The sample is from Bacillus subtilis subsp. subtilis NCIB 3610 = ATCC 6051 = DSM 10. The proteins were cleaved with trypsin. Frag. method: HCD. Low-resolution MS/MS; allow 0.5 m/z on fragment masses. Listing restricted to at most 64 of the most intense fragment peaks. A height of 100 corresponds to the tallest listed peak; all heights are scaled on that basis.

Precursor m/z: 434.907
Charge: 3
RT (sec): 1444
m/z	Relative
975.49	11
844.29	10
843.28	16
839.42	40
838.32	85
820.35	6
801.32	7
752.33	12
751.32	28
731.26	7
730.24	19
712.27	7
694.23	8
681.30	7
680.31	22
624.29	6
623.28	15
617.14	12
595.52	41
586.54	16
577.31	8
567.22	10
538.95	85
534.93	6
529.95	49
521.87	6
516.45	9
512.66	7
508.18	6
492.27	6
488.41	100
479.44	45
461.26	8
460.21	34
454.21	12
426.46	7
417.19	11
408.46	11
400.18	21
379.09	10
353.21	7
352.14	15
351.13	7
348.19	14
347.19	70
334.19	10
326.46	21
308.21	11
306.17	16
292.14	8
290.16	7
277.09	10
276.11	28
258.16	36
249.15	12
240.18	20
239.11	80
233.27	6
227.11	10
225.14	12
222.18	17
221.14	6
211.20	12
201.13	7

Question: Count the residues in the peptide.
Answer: Residue count: 12.

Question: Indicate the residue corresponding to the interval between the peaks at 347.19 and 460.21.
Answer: Between the peaks lies a gap of 113.02, matching leucine or isoleucine (L/I), for which the residue mass is 113.08.

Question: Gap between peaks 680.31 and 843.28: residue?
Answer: The peaks are 162.97 apart, matching tyrosine (Y) with residue mass 163.06.

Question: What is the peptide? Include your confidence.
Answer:
* LITHSGAYIAEK, 99%

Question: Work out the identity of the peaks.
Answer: 227.11 -> b2; 233.27 -> b4^2; 276.11 -> y2; 347.19 -> y3; 460.21 -> y4; 461.26 -> y4 isotope; 488.41 -> y9^2; 538.95 -> y10^2; 595.52 -> y11^2; 623.28 -> y5; 624.29 -> y5 isotope; 680.31 -> b7; 681.30 -> b7 isotope; 694.23 -> y6; 751.32 -> y7; 752.33 -> y7 isotope; 820.35 -> y8-H2O; 838.32 -> y8; 839.42 -> y8 isotope; 843.28 -> b8; 844.29 -> b8 isotope; 975.49 -> y9